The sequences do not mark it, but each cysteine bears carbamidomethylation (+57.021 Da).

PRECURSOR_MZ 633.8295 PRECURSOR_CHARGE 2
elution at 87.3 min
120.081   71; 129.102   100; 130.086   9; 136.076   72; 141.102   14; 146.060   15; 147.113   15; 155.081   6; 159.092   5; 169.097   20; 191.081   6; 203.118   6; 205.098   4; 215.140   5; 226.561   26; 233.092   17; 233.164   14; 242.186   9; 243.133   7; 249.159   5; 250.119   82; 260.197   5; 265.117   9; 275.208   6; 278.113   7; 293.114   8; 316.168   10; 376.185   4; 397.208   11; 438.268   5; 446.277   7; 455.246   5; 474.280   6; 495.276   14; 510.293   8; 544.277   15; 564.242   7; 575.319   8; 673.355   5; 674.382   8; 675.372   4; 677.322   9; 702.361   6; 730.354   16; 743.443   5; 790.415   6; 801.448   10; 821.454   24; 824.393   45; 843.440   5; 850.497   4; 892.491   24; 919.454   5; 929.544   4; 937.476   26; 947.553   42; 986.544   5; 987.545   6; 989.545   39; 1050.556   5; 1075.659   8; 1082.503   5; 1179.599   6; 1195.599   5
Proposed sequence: NYPAFVEWIK
How sure: 99%
Could also be: none in contention
Monoisotopic mass: 1265.6445 Da
Precursor error: -0.0 ppm
Explained intensity: 60%
Cleavages seen: 8 of 9
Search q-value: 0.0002
From protein: TIGR00266 family protein (Ferpe_1439, H9UDB7)
Organism: Fervidobacterium pennivorans
Neutral mass: 1265.644 Da
Residues the ladder does not order: N1-Y2
Matched peaks: immonium F = 120.081, y1-H2O = 129.102, y1-NH3 = 130.086, immonium Y = 136.076, internal PA-CO = 141.102, y1 = 147.113, immonium W = 159.092, internal PA = 169.097, y2-H2O = 242.186, a2 = 250.119, y2 = 260.197, b2 = 278.113, internal PAF = 316.168, internal FVE = 376.185, y3 = 446.277, y8++ = 495.276, internal PAFVE = 544.277, y4 = 575.319, y5 = 674.382, internal PAFVEW = 730.354, y6 = 821.454, y7 = 892.491, y8 = 989.545

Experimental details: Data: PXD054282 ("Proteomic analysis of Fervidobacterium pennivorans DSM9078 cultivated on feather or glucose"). The sample was obtained from Fervidobacterium pennivorans DSM 9078. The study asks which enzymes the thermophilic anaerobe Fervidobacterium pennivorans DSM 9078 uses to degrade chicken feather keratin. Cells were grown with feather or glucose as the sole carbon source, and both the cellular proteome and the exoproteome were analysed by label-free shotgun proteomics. Sample conditions: strain: DSM 9078; genome: CP003260. The peptides result from digestion with trypsin. Analysis was carried out on Orbitrap Exploris 480.